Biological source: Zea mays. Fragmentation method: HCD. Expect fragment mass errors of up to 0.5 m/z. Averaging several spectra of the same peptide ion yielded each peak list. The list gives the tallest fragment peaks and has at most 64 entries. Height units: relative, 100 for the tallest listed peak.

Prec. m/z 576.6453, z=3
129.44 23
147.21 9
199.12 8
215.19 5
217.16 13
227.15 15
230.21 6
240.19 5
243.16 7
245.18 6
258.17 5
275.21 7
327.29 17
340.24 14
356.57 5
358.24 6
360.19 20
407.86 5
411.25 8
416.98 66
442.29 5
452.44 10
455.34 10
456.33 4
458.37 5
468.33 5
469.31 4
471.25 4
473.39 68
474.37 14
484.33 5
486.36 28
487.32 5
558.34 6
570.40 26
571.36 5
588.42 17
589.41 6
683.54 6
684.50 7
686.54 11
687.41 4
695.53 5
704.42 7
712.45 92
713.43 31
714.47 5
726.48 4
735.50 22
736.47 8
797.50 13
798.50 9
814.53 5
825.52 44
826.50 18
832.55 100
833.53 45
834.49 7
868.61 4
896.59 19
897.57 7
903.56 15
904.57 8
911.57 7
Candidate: KEEVPELAPFDPTKK
Conf.: very strong
Molecular formula: C79H126N18O25; Stretches of unproven order: K1-E2, E3-V4, P5-E6, P12-T13
Peak labels:
147.21  y1
230.21  a2
240.19  b2-18
258.17  b2
275.21  y2
416.98  y7^2
452.44  y8^2
455.34  y4-18
458.37  a4
468.33  b4-18
473.39  y4
474.37  y4 isotope
486.36  b4
487.32  b4 isotope
570.40  y5-18
588.42  y5
589.41  y5 isotope
712.45  b6
713.43  b6 isotope
735.50  y6
736.47  y6 isotope
814.53  y7-18
825.52  b7
826.50  b7 isotope
832.55  y7
833.53  y7 isotope
896.59  b8
897.57  b8 isotope
903.56  y8
904.57  y8 isotope